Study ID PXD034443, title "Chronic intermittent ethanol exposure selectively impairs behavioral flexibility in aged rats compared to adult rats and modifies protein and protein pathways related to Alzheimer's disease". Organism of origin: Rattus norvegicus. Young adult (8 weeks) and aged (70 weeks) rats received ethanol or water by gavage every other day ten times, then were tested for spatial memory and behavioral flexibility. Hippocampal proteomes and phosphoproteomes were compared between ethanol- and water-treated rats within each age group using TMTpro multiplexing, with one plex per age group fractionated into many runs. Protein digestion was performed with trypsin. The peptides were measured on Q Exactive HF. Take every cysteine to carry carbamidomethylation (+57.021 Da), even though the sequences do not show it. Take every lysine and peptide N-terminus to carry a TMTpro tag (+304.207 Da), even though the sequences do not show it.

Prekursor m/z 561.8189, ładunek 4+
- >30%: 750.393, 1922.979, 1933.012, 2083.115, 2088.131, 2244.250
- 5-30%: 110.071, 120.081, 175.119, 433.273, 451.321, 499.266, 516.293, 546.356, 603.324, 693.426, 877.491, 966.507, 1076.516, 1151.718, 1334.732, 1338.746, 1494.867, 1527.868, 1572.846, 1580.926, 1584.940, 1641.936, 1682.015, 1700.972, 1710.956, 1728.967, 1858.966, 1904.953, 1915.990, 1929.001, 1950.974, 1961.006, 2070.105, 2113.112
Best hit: KFQRPNDFSPPFR
Match probability: 90%
Could also be: none found
Modifications: only the fixed ones | Elemental formula: C92[13C]14H160N24[15N]4O25 | Mass error: +0.2 ppm | Share of listed intensity explained: 33% | Bond coverage: 5 of 12 | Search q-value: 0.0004
Fragment ions:
- 2244.250: prec
- 750.393: y6
- 1728.967: b9
- 175.119: y1
- 120.081: imm F
- 516.293: y4
- 1076.516: y9
- 1494.867: b7
- 499.266: y4-NH3
- 1710.956: b9-H2O
- 1641.936: b8
- 603.324: y5
- 1151.718: b4-NH3
- 1700.972: a9